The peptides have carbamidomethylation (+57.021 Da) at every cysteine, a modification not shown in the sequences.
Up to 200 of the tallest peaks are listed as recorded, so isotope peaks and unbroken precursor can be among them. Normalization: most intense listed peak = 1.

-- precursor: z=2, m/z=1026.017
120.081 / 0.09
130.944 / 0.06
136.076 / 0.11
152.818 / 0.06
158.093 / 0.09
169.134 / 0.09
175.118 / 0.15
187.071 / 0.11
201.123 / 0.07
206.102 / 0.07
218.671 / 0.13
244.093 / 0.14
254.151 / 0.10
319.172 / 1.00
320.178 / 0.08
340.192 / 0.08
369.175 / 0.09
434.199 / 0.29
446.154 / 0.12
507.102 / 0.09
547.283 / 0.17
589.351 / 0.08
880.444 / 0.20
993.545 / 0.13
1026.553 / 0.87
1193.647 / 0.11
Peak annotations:
y(1)	175.118
y(3)	319.172
y(4)	434.199
y(5)	547.283
y(8)	880.444
y(9)	993.545
y(11)	1193.647
b(2)	187.071
y(1)-NH3	158.093
b(4)-H2O	369.175
internal IS	201.123
internal DQ	244.093
internal SDQD	446.154
imm Y	136.076
y(3) iso1	320.178
Interpretation: EGISDQDLSLLGYILN[Deamidated]SGR
P(correct): 90%
Next best: none close
PTMs: deamidation on N16
Formula: C88H143N23O33
Intensity explained: 63%
Bond coverage: 8 of 18
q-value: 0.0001
Species: Proteus mirabilis
Precursor neutral mass: 2050.019 Da

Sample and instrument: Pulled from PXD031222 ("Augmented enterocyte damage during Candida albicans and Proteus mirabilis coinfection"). Species in the dataset: Candida albicans and Proteus mirabilis HI4320. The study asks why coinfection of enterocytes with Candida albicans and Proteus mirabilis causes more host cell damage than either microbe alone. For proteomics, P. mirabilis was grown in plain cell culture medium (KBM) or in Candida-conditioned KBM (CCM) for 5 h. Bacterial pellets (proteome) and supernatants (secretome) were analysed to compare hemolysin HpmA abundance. Sample details: strain: HI4320; medium: KBM cell culture medium; treatment: none (unconditioned medium); time: 5 h. For digestion, trypsin was used. Note that the instrument was Q Exactive HF.